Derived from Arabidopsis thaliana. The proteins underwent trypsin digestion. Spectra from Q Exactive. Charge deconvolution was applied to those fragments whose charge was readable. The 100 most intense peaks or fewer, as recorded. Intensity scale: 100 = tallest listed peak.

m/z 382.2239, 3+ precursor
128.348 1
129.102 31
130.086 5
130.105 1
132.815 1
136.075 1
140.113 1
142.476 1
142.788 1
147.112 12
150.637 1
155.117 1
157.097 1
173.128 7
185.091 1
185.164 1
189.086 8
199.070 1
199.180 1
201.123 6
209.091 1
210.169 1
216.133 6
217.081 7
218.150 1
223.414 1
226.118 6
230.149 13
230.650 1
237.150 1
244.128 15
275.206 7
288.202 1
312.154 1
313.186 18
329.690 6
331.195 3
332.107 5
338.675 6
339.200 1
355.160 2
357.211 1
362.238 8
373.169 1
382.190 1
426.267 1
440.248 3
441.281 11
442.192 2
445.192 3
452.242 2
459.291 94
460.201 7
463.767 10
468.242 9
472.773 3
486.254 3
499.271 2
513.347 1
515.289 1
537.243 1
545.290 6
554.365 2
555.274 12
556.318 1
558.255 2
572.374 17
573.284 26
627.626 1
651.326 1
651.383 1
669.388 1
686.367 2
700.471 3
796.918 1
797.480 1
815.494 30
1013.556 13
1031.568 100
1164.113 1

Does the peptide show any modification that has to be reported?
None.

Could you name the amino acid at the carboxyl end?
Lysine (K).

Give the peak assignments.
[(129.102, "y1-H2O"), (130.086, "y1-NH3"), (130.105, "y1-H2O 13C"), (147.112, "y1"), (157.097, "int PS-CO"), (173.128, "a2"), (185.091, "int PS"), (189.086, "int SE-CO"), (199.070, "int SE-H2O"), (201.123, "b2"), (216.133, "int SK"), (217.081, "int SE"), (230.149, "y4++"), (230.650, "y4++ 13C"), (244.128, "int DK"), (275.206, "y2"), (312.154, "b3-H2O"), (313.186, "int PSK"), (332.107, "int SED"), (355.160, "int EDK-H2O"), (357.211, "int DKI"), (362.238, "y3"), (373.169, "int EDK"), (426.267, "int KIPS"), (441.281, "y4-H2O"), (445.192, "b4"), (459.291, "y4"), (460.201, "int SEDK"), (463.767, "y8-H2O++"), (472.773, "y8++"), (486.254, "int EDKI"), (545.290, "a5"), (554.365, "y5-H2O"), (555.274, "b5-H2O"), (572.374, "y5"), (573.284, "b5"), (686.367, "b6"), (700.471, "y6"), (797.480, "y7-H2O"), (815.494, "y7"), (1013.556, "y9-H2O"), (1031.568, "y9")]

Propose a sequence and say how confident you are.
LSEDKIPSKK
How sure: 0.99
Next best: none in contention

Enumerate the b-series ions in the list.
b2, b4, b5 and b6.

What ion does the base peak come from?
That peak, m/z 1031.568, is y9: the last 9 residues (SEDKIPSKK), charge 1+.